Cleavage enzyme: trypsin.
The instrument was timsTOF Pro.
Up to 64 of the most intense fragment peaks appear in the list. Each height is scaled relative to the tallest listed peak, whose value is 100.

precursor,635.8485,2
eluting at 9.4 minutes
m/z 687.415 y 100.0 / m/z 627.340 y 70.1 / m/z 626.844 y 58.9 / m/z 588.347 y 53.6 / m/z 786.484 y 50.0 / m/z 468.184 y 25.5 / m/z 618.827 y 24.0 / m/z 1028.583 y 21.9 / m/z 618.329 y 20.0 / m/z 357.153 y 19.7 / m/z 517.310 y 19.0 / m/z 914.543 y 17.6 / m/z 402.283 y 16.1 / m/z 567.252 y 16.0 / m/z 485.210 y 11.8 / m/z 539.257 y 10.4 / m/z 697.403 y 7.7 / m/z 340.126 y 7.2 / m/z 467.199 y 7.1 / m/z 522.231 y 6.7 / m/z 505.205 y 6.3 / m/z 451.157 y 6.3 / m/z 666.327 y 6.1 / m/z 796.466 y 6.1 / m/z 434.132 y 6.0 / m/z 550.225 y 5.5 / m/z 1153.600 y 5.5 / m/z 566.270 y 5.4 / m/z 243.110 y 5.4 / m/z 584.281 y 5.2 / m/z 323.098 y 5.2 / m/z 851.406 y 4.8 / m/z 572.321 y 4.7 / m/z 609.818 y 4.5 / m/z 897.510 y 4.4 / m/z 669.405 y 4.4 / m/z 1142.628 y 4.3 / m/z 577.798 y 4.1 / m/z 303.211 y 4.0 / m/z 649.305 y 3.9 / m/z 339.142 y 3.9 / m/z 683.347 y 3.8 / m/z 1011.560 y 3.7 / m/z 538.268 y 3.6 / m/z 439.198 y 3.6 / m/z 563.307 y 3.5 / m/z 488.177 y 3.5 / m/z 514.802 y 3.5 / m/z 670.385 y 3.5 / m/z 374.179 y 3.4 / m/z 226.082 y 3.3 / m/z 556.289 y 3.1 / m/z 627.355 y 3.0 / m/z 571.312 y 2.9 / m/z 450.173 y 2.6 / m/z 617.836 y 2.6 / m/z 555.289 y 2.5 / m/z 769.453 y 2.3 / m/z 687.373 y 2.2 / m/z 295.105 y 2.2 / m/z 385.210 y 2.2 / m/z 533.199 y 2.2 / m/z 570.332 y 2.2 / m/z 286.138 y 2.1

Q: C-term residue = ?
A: Arginine, symbol R.

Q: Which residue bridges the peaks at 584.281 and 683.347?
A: The separation is 99.066, consistent with valine (V) at residue mass 99.068.

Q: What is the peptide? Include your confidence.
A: {"QNNQVVADVKR": "99%"}

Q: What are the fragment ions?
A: 303.211 = y2, 402.283 = y3, 517.310 = y4, 588.347 = y5, 687.415 = y6, 786.484 = y7, 914.543 = y8, 1028.583 = y9, 1142.628 = y10, 243.110 = b2, 357.153 = b3, 485.210 = b4, 584.281 = b5, 683.347 = b6, 570.332 = y5-H2O, 669.405 = y6-H2O, 670.385 = y6-NH3, 769.453 = y7-NH3, 897.510 = y8-NH3, 1011.560 = y9-NH3, 563.307 = y10-NH3^2, 226.082 = b2-NH3, 339.142 = b3-H2O, 340.126 = b3-NH3, 467.199 = b4-H2O, 468.184 = b4-NH3, 566.270 = b5-H2O, 567.252 = b5-NH3, 666.327 = b6-NH3, 851.406 = b8-H2O, 626.844 = parent-H2O^2, 627.340 = parent-NH3^2, 286.138 = int(VAD), 385.210 = int(VVAD)

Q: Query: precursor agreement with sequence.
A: The deviation from the calculated m/z of 635.8468 is +2.8 ppm.